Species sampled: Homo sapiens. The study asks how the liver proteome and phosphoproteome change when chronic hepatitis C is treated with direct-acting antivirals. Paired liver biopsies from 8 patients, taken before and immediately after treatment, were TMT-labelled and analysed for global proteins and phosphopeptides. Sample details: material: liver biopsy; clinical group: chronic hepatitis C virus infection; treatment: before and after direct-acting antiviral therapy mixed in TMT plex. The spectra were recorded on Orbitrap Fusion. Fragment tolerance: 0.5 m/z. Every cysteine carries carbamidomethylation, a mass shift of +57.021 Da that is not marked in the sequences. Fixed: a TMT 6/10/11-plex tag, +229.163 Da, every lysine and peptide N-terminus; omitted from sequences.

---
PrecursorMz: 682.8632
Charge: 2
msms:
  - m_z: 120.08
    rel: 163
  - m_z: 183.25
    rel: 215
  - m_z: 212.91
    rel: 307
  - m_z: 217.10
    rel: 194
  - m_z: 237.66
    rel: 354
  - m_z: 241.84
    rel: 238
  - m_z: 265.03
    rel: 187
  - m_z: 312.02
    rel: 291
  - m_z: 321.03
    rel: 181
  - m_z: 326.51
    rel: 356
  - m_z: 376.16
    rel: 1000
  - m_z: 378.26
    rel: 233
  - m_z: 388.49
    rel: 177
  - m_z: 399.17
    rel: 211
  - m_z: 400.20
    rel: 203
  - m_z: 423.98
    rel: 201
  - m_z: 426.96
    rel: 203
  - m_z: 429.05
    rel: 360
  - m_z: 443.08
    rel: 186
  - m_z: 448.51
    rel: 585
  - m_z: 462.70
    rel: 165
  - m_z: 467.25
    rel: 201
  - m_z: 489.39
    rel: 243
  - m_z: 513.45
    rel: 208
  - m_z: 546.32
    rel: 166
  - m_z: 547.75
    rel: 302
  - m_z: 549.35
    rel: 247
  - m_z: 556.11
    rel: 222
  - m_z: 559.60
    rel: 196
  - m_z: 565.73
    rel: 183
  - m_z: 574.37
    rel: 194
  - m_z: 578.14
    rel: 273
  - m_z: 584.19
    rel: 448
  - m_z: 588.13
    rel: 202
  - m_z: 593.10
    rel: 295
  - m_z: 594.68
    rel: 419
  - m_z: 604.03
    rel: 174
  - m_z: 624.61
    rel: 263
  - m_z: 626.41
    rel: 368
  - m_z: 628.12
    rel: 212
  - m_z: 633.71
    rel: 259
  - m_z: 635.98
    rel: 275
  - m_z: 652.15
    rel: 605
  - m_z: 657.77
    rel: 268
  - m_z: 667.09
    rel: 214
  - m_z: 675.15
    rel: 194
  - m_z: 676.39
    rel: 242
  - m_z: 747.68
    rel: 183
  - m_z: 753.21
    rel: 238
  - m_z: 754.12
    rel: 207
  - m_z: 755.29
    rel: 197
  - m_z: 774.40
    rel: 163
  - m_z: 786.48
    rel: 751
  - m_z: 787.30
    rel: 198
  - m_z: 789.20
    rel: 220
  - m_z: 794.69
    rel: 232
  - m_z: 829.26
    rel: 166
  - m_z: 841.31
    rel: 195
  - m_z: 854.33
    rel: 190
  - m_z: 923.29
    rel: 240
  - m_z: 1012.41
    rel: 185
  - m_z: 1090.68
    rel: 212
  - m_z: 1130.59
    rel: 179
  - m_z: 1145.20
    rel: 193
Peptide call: none found
Precursor neutral mass: 1363.712 Da